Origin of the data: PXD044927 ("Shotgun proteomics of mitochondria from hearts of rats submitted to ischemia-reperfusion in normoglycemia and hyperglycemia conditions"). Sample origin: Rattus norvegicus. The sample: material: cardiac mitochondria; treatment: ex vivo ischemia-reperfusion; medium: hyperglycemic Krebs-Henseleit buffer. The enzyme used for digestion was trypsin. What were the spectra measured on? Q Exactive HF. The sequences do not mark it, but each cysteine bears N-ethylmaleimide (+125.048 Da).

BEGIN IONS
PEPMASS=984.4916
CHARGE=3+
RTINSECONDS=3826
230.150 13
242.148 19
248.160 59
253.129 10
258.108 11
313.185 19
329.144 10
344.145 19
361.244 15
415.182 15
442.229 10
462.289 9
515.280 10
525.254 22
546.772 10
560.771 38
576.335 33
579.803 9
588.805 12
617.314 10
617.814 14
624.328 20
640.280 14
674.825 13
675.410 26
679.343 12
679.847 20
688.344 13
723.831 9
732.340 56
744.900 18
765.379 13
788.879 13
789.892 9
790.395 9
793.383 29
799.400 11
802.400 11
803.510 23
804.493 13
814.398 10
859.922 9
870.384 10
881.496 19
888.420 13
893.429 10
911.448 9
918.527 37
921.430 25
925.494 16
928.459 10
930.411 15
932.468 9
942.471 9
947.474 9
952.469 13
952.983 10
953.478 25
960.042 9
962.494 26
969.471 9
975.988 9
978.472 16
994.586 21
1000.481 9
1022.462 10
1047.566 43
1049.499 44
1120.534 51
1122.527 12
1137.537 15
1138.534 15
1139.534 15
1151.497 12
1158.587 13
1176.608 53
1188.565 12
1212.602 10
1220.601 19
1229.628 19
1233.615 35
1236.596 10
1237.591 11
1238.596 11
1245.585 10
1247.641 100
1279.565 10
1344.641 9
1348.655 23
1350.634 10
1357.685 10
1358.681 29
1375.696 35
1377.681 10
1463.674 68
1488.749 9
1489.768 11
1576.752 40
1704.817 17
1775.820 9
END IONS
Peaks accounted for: no assignments
Peptide call: no peptide assigned